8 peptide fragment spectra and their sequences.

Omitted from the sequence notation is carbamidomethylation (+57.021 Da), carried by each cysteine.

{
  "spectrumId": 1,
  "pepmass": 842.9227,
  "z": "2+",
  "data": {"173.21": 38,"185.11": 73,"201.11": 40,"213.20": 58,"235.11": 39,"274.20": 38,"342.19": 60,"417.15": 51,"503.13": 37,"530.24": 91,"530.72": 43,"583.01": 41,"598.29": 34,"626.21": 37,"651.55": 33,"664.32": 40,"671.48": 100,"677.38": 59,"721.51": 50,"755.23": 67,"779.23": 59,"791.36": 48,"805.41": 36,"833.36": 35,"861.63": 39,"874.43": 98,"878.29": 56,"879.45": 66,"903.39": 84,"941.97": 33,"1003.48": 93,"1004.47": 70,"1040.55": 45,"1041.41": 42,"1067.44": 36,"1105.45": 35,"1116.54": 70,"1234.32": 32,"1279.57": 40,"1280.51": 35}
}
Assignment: LVEYLEM(+15.99)NFQQVR (99%)
PTMs: oxidation on M7
Backbone bonds with an ion: 7 of 12
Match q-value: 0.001
Order not fixed by the main ion series: L1-V2, Y4-L5, E6-M7, V12-R13
Ion assignments: 185.11 a2, 213.20 b2, 274.20 y2, 342.19 b3, 530.24 y4, 677.38 y5, 791.36 y6, 1067.44 y8

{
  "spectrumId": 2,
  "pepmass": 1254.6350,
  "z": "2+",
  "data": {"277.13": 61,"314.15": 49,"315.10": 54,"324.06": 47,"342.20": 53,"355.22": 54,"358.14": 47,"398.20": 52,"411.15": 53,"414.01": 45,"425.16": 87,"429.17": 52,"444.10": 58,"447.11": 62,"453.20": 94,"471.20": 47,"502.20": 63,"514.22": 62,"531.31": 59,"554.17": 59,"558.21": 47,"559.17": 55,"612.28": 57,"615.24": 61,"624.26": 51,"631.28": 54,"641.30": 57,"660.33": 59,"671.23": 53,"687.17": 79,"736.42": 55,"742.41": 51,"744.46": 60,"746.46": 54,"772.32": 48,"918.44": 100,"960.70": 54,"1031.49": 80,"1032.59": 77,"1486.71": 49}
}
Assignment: EETETDLFGEQVVLCGGLSALIK (90%)
PTMs: only the fixed ones
Backbone bonds with an ion: 7 of 22
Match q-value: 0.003
Order not fixed by the main ion series: E1-F8, E10-Q11, C15-L18, A20-K23
Ion assignments: 355.22 y3-H2O, 444.10 y4, 471.20 b4-H2O, 531.31 y5, 615.24 y12++, 687.17 b6-H2O, 772.32 y15++, 918.44 y9, 1031.49 y10, 1486.71 y14

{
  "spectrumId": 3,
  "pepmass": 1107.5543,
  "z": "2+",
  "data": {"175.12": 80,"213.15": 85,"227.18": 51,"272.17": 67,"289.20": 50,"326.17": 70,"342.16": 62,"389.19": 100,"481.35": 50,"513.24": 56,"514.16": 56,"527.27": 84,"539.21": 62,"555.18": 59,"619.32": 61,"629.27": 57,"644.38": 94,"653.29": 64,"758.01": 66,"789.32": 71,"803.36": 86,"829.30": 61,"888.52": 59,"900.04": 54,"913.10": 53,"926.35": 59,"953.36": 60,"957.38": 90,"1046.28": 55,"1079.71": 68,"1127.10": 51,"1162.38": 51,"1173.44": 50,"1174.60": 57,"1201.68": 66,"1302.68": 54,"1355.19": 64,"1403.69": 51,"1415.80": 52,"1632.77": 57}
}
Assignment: IVQIETDLENSSAWNPIER (90%)
PTMs: none
Backbone bonds with an ion: 6 of 18
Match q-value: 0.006
Order not fixed by the main ion series: I1-V2, Q3-D7, N10-N15, P16-E18
Ion assignments: 175.12 y1, 213.15 b2, 514.16 y4, 1173.44 y10, 1302.68 y11, 1415.80 y12

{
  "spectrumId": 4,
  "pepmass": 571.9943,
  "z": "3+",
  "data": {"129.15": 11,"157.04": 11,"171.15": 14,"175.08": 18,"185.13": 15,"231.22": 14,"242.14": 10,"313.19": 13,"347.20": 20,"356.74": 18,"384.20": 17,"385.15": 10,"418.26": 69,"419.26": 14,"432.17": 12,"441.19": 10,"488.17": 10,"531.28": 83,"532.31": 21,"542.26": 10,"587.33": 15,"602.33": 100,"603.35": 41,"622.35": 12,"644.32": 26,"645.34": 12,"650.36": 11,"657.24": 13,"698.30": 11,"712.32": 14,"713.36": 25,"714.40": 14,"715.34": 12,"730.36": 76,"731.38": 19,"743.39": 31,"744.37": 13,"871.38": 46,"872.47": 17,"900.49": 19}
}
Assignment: VLVM(+15.99)GAGVAGLQAIATAR (99%)
PTMs: oxidation on M4
Backbone bonds with an ion: 11 of 17
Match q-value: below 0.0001
Order not fixed by the main ion series: V1-A6, T16-A17
Ion assignments: 157.04 y1-H2O, 175.08 y1, 185.13 a2, 347.20 y3, 418.26 y4, 419.26 y4 13C, 441.19 b4-H2O, 531.28 y5, 532.31 y5 13C, 587.33 b6, 602.33 y6, 603.35 y6 13C, 644.32 b7, 645.34 b7 13C, 713.36 y7-NH3, 714.40 y7-NH3 13C, 730.36 y7, 731.38 y7 13C, 743.39 b8, 744.37 b8 13C, 871.38 b10, 872.47 b10 13C, 900.49 y9

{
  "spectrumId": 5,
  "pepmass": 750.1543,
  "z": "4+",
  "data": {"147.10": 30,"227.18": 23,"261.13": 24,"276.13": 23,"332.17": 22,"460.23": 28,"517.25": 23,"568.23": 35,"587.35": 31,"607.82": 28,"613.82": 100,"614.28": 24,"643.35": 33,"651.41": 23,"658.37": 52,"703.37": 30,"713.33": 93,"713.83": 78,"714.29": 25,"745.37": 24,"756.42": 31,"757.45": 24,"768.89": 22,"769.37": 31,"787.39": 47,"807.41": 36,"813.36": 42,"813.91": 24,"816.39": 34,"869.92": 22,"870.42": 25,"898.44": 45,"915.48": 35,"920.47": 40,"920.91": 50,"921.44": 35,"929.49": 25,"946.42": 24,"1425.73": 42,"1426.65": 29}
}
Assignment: QDTGELLGVHIIGLHASDLIQEAANAIAK (90%)
PTMs: none
Backbone bonds with an ion: 5 of 28
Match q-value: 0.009
Order not fixed by the main ion series: Q1-I20, A24-A28
Ion assignments: 147.10 y1, 587.35 y6, 658.37 y7, 769.37 y8-H2O, 787.39 y8, 898.44 y9-NH3, 915.48 y9

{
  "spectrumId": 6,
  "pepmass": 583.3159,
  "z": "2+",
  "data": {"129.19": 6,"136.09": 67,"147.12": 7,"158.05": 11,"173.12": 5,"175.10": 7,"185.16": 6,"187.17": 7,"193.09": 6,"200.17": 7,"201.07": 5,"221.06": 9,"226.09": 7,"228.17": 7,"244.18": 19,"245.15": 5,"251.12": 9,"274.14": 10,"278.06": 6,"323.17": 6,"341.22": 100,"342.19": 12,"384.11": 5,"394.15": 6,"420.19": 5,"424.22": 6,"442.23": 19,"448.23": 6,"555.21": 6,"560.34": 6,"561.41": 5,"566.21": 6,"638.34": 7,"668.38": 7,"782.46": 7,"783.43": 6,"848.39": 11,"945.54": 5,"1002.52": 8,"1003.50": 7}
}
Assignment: YGYNLLTPPK (99%)
PTMs: none
Backbone bonds with an ion: 8 of 9
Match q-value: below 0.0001
Order not fixed by the main ion series: Y1-G2
Ion assignments: 147.12 y1, 193.09 a2, 221.06 b2, 226.09 y2-H2O, 244.18 y2, 278.06 y5++, 323.17 y3-H2O, 341.22 y3, 384.11 b3, 424.22 y4-H2O, 442.23 y4, 668.38 y6, 782.46 y7, 945.54 y8

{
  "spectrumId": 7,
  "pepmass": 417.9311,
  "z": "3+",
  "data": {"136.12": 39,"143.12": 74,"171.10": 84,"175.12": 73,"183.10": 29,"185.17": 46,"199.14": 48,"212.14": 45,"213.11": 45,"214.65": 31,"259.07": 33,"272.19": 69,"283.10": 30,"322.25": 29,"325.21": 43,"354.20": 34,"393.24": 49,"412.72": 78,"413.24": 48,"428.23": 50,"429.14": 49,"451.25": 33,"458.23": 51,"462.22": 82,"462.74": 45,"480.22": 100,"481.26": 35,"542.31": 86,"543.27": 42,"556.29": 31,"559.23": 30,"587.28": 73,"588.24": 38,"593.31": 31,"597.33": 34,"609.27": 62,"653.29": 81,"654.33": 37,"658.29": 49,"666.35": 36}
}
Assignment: KQLQVIPNLAK (90%)
PTMs: none
Backbone bonds with an ion: 2 of 10
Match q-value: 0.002
Order not fixed by the main ion series: K1-V5, P7-K11
Ion assignments: 542.31 y5, 597.33 b5

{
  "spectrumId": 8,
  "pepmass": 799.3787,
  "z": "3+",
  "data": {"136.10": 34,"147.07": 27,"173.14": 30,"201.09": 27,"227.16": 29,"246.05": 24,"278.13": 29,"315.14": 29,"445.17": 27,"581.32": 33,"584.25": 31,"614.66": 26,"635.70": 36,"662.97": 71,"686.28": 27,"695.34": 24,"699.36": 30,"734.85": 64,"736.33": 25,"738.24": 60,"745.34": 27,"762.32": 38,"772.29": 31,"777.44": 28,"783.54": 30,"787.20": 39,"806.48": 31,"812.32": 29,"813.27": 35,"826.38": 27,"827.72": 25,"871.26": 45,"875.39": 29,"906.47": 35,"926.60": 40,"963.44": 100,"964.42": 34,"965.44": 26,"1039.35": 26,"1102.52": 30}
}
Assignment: FAADNGADIINMSLGGGGESQIMK (90%)
PTMs: none
Backbone bonds with an ion: 6 of 23
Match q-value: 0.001
Order not fixed by the main ion series: F1-D8, I9-N11, M12-L14, G16-I22
Ion assignments: 147.07 y1, 201.09 b2-H2O, 278.13 y2, 762.32 b8, 875.39 b9 or y17++, 906.47 y9, 963.44 y10, 964.42 y10 13C, 1102.52 b11

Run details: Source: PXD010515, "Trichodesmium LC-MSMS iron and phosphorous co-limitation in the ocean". Species of origin: Trichodesmium erythraeum IMS101. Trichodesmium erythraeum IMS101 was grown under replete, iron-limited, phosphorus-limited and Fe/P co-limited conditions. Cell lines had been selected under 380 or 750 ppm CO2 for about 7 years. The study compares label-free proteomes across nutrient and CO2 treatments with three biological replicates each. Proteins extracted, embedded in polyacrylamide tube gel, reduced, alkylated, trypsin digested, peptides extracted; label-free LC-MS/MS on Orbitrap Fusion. Recorded for this sample: strain: IMS101. Protease used: trypsin. The peptides were measured on Orbitrap Fusion. MS2 resolution: low (0.5 m/z tolerance).